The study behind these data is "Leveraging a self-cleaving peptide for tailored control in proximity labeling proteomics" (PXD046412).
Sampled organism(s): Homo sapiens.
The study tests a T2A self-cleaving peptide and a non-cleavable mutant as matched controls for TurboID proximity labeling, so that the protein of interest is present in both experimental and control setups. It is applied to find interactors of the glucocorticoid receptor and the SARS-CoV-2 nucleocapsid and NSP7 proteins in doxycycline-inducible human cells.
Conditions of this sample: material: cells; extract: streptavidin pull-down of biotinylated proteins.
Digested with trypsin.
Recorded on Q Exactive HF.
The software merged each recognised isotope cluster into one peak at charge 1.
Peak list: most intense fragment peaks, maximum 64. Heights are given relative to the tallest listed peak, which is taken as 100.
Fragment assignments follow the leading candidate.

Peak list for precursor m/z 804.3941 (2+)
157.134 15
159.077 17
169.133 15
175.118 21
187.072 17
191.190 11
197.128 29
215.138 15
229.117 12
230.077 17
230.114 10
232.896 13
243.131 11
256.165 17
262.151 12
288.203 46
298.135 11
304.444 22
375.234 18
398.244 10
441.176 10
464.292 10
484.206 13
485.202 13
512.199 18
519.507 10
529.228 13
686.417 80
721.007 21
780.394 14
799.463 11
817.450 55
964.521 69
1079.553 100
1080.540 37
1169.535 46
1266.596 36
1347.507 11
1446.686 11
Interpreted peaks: a2 (159.077); y1 (175.118); b2 (187.072); int(TI-H2O) (197.128); int(TI) (215.138); int(ID) (229.117); int(DN) (230.077); y2 (262.151); y3 (375.234); b5-NH3 (512.199); b5 (529.228); y6 (686.417); y7-H2O (799.463); y7 (817.450); y8 (964.521); y9 (1079.553)
What it could be:
- GEDNIDFMPTILSR - 99%
Elemental formula: C69H110N18O24S
Theoretical neutral mass: 1606.7661 Da
Precursor mass error: +4.7 ppm
Residues the ladder does not order: G1-E2, D3-I5, P9-I11